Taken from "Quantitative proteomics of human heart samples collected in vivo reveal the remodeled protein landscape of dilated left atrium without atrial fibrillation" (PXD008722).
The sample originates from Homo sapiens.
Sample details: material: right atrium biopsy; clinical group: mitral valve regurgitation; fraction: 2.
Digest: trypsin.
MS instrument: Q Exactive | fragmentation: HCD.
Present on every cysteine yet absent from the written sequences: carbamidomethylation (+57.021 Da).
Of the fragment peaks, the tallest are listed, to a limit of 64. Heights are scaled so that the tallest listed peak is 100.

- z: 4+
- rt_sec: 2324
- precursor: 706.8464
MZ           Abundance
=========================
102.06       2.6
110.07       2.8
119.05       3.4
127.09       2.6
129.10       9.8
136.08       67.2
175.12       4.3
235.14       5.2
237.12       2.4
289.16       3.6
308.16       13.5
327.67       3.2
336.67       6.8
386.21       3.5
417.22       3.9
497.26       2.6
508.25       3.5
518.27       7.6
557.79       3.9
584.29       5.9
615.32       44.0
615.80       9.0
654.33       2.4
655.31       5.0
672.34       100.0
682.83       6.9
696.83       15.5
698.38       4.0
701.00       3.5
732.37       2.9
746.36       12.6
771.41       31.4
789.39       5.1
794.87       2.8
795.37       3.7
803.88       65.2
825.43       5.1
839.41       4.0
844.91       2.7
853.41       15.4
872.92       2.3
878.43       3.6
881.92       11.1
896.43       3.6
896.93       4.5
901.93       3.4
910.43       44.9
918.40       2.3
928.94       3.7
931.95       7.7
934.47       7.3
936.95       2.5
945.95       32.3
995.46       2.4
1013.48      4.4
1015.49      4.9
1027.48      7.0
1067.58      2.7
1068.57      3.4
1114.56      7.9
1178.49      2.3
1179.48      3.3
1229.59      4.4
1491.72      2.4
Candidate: TYTIRNEHVDYVDVGGAYVGPTQNR
Confidence in the match: 99%
Alternative assignments: none
Modifications: none
Calculated mass: 2823.3576 Da
Explained intensity: 86%
Backbone bonds with an ion: 18 of 24
Neutral mass: 2823.356 Da
Marked peaks: 672.34: y6 | 136.08: Imm-Y | 803.88: b13(2+) | 910.43: b16(2+) | 615.32: y5 | 945.95: b17(2+) | 771.41: y7 | 696.83: b11(2+) | 853.41: b14(2+) | 308.16: y5(2+) | 746.36: b12(2+) | 881.92: b15(2+) | 1114.56: b9 | 518.27: y4 | 934.47: y8 | 1027.48: b18(2+) | 336.67: y6(2+) | 789.39: y15-H2O(2+) | 655.31: y6-NH3 | 1015.49: b8 | 896.93: y17-NH3(2+) | 1229.59: b10 | 175.12: y1 | 557.79: b9(2+) | 417.22: y3 | 795.37: b13-NH3(2+) | 878.43: b7 | 289.16: y2 | 896.43: y17-H2O(2+) | 508.25: b8(2+) | 386.21: y7(2+) | 901.93: b16-NH3(2+) | 327.67: y6-H2O(2+) | 732.37: b6-NH3 | 110.07: Imm-H | 794.87: b13-H2O(2+) | 102.06: Imm-E | 936.95: b17-H2O(2+) | 1491.72: b12 | 654.33: y6-H2O | 237.12: a2 | 872.92: b15-H2O(2+)